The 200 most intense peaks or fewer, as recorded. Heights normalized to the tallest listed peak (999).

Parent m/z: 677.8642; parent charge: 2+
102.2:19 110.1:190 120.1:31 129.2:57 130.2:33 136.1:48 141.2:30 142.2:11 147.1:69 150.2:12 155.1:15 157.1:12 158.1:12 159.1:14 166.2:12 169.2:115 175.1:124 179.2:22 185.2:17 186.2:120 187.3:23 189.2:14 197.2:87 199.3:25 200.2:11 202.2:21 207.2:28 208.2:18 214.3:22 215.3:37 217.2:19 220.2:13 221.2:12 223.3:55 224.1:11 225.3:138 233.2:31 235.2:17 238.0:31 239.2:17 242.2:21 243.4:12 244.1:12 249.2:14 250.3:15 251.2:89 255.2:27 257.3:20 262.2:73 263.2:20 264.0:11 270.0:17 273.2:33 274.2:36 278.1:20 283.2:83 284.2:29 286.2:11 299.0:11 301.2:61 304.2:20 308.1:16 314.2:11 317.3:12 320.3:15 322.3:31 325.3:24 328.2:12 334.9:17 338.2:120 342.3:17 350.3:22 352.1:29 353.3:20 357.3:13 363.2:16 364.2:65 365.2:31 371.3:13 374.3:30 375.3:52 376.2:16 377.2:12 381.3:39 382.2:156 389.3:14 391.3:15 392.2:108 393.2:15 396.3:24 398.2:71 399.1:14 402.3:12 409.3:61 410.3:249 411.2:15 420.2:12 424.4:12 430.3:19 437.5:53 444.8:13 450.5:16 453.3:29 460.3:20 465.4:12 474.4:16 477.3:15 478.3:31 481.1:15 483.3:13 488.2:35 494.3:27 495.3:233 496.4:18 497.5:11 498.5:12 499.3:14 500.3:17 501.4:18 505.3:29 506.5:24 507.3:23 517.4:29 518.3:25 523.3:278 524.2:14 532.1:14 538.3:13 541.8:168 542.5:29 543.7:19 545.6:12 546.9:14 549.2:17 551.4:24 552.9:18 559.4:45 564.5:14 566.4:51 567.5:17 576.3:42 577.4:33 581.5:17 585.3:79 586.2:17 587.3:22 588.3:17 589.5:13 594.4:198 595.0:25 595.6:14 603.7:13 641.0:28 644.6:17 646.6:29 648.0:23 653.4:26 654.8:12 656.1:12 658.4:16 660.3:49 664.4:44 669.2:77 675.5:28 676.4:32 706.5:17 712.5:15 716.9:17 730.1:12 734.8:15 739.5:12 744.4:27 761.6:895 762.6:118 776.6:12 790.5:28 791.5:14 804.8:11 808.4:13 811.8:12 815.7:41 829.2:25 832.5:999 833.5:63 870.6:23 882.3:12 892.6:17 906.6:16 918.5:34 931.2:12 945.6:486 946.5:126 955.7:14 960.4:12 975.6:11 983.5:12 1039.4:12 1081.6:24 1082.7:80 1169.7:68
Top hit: GQSHLAPINYVR (high, 99%)
Theoretical neutral mass: 1353.7153 Da
Intensity explained: 53%
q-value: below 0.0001
Neutral mass: 1353.714 Da
Marked peaks:
* 110.1 = Imm-H
* 136.1 = Imm-Y
* 169.2 = b2-NH3
* 175.1 = y1
* 186.2 = b2
* 255.2 = b3-H2O
* 273.2 = b3
* 274.2 = y2
* 382.2 = a4
* 392.2 = b4-H2O
* 410.3 = b4
* 411.2 = b4 13C
* 495.3 = a5
* 505.3 = b5-H2O
* 523.3 = b5
* 524.2 = b5 13C
* 551.4 = y4
* 594.4 = b6
* 664.4 = y5
* 761.6 = y6
* 762.6 = y6 13C
* 832.5 = y7
* 833.5 = y7 13C
* 918.5 = b9
* 945.6 = y8
* 946.5 = y8 13C
* 1081.6 = b10
* 1082.7 = y9
* 1169.7 = y10

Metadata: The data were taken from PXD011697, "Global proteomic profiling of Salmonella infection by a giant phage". Recorded for this sample: organism: Salmonella enterica serovar Typhimurium; material: cells; medium: M9CA medium with glucose. Digest: trypsin. Analysis was carried out on Orbitrap Fusion Lumos. Fragment masses are of low resolution, good to about 0.5 m/z.